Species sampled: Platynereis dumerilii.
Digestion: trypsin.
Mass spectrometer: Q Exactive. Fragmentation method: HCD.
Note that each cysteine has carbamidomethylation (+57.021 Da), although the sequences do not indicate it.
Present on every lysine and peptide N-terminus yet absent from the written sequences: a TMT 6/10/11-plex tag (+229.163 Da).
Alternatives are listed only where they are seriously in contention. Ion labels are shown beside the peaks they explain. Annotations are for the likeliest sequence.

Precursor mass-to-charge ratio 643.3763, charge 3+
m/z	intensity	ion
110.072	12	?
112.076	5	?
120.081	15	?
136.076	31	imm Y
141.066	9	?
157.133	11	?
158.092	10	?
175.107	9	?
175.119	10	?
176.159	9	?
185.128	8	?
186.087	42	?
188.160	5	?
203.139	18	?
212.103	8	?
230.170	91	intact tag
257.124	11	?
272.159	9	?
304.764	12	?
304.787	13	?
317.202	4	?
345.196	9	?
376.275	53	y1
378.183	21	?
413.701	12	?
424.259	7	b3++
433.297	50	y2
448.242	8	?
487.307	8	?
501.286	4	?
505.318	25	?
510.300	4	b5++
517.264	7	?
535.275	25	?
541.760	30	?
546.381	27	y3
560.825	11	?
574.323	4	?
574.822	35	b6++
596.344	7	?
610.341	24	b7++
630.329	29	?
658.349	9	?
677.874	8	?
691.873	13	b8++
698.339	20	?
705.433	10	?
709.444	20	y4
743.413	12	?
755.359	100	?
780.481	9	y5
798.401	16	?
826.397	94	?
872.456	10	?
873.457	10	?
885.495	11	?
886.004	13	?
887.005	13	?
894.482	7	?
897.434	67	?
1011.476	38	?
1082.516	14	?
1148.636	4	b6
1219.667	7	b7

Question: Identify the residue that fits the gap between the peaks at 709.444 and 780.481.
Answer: A difference of 71.037 is observed; it matches alanine (A), residue mass 71.037.

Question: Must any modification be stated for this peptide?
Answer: The answer is no.

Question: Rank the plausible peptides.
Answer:
1) MKETAEAYIGK: 99%